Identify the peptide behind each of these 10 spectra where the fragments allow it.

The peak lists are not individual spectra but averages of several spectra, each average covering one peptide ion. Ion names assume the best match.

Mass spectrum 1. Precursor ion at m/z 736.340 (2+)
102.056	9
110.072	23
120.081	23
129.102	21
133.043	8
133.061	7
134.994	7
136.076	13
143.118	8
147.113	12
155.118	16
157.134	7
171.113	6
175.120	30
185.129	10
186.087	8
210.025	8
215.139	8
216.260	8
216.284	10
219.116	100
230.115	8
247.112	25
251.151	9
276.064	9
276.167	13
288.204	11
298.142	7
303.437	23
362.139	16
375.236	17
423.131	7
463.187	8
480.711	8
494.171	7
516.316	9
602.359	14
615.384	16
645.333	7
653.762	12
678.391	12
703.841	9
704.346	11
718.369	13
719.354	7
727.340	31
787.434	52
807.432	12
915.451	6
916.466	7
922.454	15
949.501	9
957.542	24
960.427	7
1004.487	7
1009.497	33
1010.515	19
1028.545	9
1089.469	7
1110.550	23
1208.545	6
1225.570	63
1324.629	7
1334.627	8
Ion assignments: 102.056 (imm(E)) | 175.120 (y1+) | 219.116 (a2+) | 247.112 (b2+) | 276.167 (y2+) | 298.142 (b3-CH4SO+) | 362.139 (b3+) | 375.236 (y3+) | 463.187 (b4+) | 678.391 (y5+) | 704.346 (precursor-CH4SO++) | 727.340 (precursor-H2O++) | 807.432 (y6+) | 922.454 (y7+) | 1009.497 (y8+) | 1010.515 (y8+ isotope) | 1110.550 (y9+) | 1208.545 (y10-NH3+) | 1225.570 (y10+) | 1324.629 (y11+)
Peptide matches:
- M[+15.9949]VDTSDEW[+3.9949]IVTR (confidence 0.99)
Intensity explained: 47%

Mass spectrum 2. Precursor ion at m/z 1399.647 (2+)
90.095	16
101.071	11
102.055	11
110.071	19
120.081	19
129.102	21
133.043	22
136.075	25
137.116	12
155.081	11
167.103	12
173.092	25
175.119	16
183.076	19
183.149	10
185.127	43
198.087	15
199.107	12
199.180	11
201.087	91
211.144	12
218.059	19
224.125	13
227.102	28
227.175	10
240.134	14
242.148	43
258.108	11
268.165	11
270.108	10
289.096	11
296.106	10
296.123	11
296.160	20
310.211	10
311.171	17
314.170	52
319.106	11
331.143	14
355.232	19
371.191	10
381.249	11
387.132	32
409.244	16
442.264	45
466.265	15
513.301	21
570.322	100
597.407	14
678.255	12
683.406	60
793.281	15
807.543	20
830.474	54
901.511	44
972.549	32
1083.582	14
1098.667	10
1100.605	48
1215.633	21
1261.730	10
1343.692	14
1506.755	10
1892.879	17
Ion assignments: 101.071 (imm(Q)) | 102.055 (a1+) | 120.081 (imm(F)) | 133.043 (imm(C(cam))) | 136.075 (imm(Y)) | 173.092 (a2+) | 183.076 (b2-H2O+) | 201.087 (b2+) | 242.148 (int. LGA) | 289.096 (int. GC[+57.0215]A) | 296.160 (b3-H2O+) | 314.170 (b3+) | 331.143 (int. LGC[+57.0215]) | 355.232 (int. ALLG) | 387.132 (int. PEC[+57.0215]) | 409.244 (b4-H2O+) | 466.265 (b5-H2O+) | 678.255 (int. PEC[+57.0215]YQ) | 793.281 (int. PEC[+57.0215]YQD)
Peptide matches:
- EALLGC[+57.0215]AS[+57.0215]PEC[+57.0215]YQDQAAFLGASIGR[+57.0215] (confidence 0.60)

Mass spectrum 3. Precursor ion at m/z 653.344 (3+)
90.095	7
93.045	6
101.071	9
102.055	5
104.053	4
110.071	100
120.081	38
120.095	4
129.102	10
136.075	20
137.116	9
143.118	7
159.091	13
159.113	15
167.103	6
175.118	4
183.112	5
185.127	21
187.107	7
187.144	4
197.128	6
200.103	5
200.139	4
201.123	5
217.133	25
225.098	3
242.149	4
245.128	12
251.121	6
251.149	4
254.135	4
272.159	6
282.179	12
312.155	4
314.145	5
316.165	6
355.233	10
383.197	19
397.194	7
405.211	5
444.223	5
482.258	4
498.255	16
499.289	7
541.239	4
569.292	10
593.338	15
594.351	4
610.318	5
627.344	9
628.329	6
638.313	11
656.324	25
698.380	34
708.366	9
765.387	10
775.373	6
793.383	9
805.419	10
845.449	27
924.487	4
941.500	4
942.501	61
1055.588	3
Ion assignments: 101.071 (imm(Q)) | 104.053 (imm(M)) | 110.071 (imm(H)) | 120.081 (imm(F)) | 175.118 (y1+) | 183.112 (b2-H2O+) | 201.123 (b2+) | 245.128 (y2-NH3+) | 314.145 (int. AQN) | 316.165 (int. PFA) | 444.223 (int. PFAQ)
Peptide matches:
- S[+14.0157]VM[+15.9949]ID[+14.0157]VSHLPFAQNISR (confidence 0.60)

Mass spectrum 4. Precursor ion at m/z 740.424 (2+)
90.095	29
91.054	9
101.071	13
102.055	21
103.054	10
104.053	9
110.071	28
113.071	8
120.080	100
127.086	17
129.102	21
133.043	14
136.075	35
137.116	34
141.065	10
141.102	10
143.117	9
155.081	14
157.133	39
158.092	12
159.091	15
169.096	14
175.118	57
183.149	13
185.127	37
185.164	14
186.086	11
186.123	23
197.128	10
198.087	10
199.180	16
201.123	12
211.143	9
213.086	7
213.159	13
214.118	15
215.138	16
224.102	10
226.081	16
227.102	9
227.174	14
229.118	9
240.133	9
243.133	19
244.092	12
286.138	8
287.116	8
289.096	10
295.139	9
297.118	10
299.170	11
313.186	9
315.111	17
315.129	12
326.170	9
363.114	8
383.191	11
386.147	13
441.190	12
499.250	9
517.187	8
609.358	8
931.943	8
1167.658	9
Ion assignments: 101.071 (imm(Q)) | 102.055 (imm(E)) | 185.127 (y1+) | 186.123 (a2+) | 214.118 (b2+) | 313.186 (b3+) | 1167.658 (y10+)
Peptide matches:
- NVVVETLEQLGIR[+10.0083] (confidence 0.90)
Intensity explained: 12%

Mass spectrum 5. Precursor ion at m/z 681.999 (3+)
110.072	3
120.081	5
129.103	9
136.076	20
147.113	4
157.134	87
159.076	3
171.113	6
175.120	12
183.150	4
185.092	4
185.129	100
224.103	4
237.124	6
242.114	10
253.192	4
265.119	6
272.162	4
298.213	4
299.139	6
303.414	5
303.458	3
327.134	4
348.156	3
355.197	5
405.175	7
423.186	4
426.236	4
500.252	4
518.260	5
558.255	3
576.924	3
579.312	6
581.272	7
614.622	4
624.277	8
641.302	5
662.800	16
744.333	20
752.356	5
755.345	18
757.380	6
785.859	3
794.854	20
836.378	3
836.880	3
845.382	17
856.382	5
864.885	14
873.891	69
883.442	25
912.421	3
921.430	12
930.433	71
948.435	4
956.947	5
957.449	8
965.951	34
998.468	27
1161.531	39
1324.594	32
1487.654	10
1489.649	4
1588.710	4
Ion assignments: 120.081 (imm(F)) | 136.076 (imm(Y)) | 157.134 (a2+) | 159.076 (int. GT) | 171.113 (int. LG) | 175.120 (y1+) | 185.129 (b2+) | 237.124 (int. TY-CO) | 265.119 (int. TY) | 272.162 (int. LGT) | 298.213 (b3+) | 299.139 (int. YY-CO) | 327.134 (int. YY) | 423.186 (int. GTTY) | 581.272 (y8++) | 624.277 (y4-NH3+) | 641.302 (y4+) | 662.800 (y9++) | 744.333 (y10++) | 755.345 (y5+) | 785.859 (y11-H2O++) | 794.854 (y11++) | 836.378 (y12-H2O++) | 836.880 (y12-H2O++ isotope) | 845.382 (y12++) | 864.885 (y13-H2O++) | 873.891 (y13++) | 921.430 (y14-H2O++) | 930.433 (y14++) | 956.947 (y15-H2O++) | 957.449 (y15-NH3++) | 965.951 (y15++) | 998.468 (y7+) | 1161.531 (b10+) | 1324.594 (y9+) | 1487.654 (y10+) | 1588.710 (y11+)
Peptide matches:
- IALGTTYYYDKNW[+31.9898]TFR (confidence 0.99)
Intensity explained: 83%

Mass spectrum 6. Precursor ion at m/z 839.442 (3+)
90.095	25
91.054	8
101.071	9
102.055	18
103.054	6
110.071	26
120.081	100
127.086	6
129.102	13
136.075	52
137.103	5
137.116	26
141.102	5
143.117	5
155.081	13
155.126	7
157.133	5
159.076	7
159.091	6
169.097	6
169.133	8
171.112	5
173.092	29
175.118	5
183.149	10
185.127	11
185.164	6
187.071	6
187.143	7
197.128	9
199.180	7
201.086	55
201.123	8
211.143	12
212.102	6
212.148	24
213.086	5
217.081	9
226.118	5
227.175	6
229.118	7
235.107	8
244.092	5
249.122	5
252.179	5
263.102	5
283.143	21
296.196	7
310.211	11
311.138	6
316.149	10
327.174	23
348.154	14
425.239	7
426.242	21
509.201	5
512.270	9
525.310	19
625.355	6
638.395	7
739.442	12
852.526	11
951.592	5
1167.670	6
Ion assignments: 101.071 (imm(Q)) | 102.055 (imm(E)) | 120.081 (imm(F)) | 136.075 (imm(Y)) | 137.116 (y1-H2O+) | 155.126 (y1+) | 212.148 (y2+) | 316.149 (int. SEV) | 327.174 (y3+) | 348.154 (int. AEF) | 426.242 (y4+) | 525.310 (y5+) | 638.395 (y6+) | 739.442 (y7+) | 852.526 (y8+) | 951.592 (y9+) | 1167.670 (y11+)
Peptide matches:
- VMNMQVK[+8.0142]AEFYSEVLTIVVDGK[+8.0142] (confidence 0.90)
Intensity explained: 45%

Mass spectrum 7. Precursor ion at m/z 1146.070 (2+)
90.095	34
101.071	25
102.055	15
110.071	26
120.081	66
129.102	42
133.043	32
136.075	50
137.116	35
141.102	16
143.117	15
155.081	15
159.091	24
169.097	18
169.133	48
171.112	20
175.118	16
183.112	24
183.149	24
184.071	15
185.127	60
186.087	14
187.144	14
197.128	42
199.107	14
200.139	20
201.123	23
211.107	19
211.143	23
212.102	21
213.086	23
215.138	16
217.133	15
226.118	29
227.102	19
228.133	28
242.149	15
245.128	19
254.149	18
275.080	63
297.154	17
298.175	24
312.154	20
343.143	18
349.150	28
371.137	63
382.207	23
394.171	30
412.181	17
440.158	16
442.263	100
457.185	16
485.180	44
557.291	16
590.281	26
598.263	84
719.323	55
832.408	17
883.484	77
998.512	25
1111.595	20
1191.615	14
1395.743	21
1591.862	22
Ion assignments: 101.071 (a1+) | 120.081 (imm(F)) | 159.091 (imm(W)) | 175.118 (y1+) | 226.118 (b2+) | 382.207 (b3+) | 598.263 (b12-NH3++) | 832.408 (y16-NH3++)
Peptide matches:
- QPRNDSGIDASASIGSAWFRR (confidence 0.60)

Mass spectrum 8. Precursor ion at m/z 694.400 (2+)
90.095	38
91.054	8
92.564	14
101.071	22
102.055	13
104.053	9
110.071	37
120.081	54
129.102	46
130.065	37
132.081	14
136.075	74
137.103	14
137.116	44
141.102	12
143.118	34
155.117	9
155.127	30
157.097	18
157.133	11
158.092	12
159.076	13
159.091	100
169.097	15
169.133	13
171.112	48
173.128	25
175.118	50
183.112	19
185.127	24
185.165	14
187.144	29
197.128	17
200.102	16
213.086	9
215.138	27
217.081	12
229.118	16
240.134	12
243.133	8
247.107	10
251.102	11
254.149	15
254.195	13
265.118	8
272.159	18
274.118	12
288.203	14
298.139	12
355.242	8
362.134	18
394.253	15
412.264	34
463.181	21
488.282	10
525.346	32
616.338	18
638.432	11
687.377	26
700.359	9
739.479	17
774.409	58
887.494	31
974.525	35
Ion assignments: 136.075 (imm(Y)) | 137.116 (y1-H2O+) | 143.118 (a2+) | 155.127 (y1+) | 171.112 (b2+) | 254.149 (int. LGT-H2O) | 254.195 (y2+) | 272.159 (int. LGT) | 355.242 (y3+) | 394.253 (y4-H2O+) | 412.264 (y4+) | 525.346 (y5+) | 638.432 (y6+) | 739.479 (y7+)
Peptide matches:
- IGVTDYTILGTVK[+8.0142] (confidence 0.98)
Intensity explained: 27%

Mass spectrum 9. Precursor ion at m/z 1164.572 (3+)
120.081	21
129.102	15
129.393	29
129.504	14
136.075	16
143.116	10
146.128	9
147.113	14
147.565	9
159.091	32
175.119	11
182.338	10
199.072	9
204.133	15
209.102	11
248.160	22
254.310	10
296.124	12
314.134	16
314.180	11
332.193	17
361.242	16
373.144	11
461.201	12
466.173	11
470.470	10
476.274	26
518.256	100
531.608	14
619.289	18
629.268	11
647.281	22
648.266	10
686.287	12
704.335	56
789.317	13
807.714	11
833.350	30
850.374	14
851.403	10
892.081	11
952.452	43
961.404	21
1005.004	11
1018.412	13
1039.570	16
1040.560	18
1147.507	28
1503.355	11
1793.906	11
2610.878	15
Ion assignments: 120.081 (imm(F)) | 129.102 (y1-H2O+) | 136.075 (imm(Y)) | 147.113 (y1+) | 159.091 (imm(W)) | 204.133 (y2+) | 296.124 (int. PDT-H2O) | 314.134 (int. PDT) | 314.180 (y3-H2O+) | 332.193 (y3+) | 373.144 (int. WGE) | 461.201 (int. PDTF) | 518.256 (y5+) | 647.281 (int. PDTFW) | 704.335 (y6+) | 851.403 (y7+) | 952.452 (y8+) | 1147.507 (y10-NH3+)
Peptide matches:
- C[+204.1878]LINPQQYEAMYQQSINVPDTFWGEQGK (confidence 0.90)
Intensity explained: 49%

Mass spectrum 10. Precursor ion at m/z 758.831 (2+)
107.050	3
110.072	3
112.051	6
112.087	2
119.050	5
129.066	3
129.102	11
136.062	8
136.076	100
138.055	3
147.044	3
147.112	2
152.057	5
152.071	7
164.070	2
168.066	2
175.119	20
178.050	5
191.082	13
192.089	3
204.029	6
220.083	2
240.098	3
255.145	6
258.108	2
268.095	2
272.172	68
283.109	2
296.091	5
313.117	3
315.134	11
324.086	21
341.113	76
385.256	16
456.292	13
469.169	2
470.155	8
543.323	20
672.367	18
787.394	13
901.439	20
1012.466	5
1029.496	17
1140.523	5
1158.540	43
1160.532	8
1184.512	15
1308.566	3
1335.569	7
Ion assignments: 112.087 (imm(R-NH3)) | 136.076 (imm(Y)) | 175.119 (y1+) | 240.098 (int. EQ-H2O) | 255.145 (y2-NH3+) | 258.108 (int. EQ) | 272.172 (y2+) | 341.113 (b2-H2O+) | 385.256 (y3+) | 456.292 (y4+) | 470.155 (b3-H2O+) | 543.323 (y5+) | 672.367 (y6+) | 787.394 (y7+) | 901.439 (y8+) | 1012.466 (y9-NH3+) | 1029.496 (y9+) | 1140.523 (y10-H2O+) | 1158.540 (y10+) | 1335.569 (y11-H2O+)
Peptide matches:
- YY[+31.9898]EQNDESALPR (confidence 0.99)
Intensity explained: 74%

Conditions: The sample derives from Escherichia coli. The spectra were recorded with HCD fragmentation.